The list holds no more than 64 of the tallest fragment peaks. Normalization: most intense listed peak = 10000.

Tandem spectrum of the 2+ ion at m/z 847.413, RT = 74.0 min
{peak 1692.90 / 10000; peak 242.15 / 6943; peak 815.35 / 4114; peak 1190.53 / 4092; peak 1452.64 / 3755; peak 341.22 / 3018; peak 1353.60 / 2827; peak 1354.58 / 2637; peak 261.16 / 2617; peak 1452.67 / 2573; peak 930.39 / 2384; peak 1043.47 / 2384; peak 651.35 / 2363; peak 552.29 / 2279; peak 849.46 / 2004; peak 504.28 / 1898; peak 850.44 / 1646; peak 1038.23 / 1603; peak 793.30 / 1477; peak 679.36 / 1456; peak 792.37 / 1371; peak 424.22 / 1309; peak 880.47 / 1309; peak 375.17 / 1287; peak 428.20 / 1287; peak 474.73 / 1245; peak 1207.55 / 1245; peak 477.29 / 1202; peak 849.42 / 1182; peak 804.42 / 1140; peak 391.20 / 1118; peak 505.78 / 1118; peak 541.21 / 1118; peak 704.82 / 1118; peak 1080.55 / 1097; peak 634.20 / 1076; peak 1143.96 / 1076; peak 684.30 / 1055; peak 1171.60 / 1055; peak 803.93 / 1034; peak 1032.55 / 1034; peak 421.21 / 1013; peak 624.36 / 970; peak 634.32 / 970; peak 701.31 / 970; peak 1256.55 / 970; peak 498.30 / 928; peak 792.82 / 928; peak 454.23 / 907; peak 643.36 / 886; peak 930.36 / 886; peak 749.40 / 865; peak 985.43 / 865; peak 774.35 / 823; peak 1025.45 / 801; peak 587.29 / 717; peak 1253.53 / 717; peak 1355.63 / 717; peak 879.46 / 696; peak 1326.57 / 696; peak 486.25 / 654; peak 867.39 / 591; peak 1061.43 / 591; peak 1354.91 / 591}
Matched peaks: {"y5": 701.31, "y6": 815.35, "y7": 930.39, "y8": 1043.47, "y9": 1190.53, "y10": 1353.60, "y11": 1452.67, "b2": 242.15, "b3": 341.22, "b4": 504.28, "b5": 651.35, "b7": 879.46, "y8-H2O": 1025.45, "b5-NH3": 634.32, "internal-QVY": 391.20, "internal-YFI": 424.22}
Peptide call: IQVYFIDNDEYFK (high, 99%)
Molecular formula: C81H112N16O24; Monoisotopic mass: 1692.8035 Da; Precursor neutral mass: 1692.811 Da; Residues the ladder does not order: I1-Q2, D9-K13

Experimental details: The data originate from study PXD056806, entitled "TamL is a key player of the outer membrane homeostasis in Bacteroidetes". In terms of species, the sample is from Flavobacterium johnsoniae. Outer membrane or OMV proteins digested by FASP with trypsin; nanoLC (C18 Aurora 25 cm, 60 min gradient) on timsTOF Pro with DDA-PASEF. Experimental condition: medium: CYE medium. Proteolysis: trypsin. Source instrument: timsTOF Pro.